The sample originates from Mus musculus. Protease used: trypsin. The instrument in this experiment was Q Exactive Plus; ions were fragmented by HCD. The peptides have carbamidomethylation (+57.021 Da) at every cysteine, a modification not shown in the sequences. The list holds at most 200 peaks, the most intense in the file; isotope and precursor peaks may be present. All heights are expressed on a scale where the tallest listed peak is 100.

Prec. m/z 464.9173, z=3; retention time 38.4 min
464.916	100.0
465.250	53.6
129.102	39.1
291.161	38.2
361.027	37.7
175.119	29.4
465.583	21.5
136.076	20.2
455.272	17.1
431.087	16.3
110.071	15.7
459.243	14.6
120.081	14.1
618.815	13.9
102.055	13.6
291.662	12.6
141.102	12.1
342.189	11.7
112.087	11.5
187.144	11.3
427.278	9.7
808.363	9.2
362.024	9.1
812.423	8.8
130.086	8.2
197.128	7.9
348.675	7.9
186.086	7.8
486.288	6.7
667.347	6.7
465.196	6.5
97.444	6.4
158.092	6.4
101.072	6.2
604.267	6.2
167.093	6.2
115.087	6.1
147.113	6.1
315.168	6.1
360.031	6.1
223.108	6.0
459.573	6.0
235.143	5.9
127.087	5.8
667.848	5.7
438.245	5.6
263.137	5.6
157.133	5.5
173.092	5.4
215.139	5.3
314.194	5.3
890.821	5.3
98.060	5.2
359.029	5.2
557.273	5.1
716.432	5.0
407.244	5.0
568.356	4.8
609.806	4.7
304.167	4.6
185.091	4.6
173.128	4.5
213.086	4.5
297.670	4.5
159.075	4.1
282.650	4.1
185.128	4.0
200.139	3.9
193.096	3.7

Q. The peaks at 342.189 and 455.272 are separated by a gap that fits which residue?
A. Gap of 113.083 observed, consistent with residue mass 113.084 for leucine or isoleucine (L/I).

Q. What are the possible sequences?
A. {"RANILEDSYRR": 0.99}

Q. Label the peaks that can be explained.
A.
102.06: immonium E
112.09: immonium R-NH3
136.08: immonium Y
158.09: y1-NH3
175.12: y1
282.65: y4-NH3^2+
291.16: y4^2+
291.66: y4^2+ M+1
314.19: a3
342.19: b3
348.68: y5^2+
427.28: a4
438.25: b4-NH3
455.27: b4
459.24: parent-NH3^3+
459.57: parent-NH3^3+ M+1
464.92: parent^3+
465.25: parent^3+ M+1
465.58: parent^3+ M+2
568.36: b5
618.82: y10^2+
808.36: y6-NH3
812.42: b7

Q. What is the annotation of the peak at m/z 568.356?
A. m/z 568.356 is due to b5, that is, the first 5 residues (RANIL), charge 1+.

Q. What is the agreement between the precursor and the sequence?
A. From the calculated m/z, 464.9163, an error of +2.2 ppm follows.

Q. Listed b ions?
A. b3, b4, b5 and b7.

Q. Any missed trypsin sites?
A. Missed sites: 2, after R1 and R10.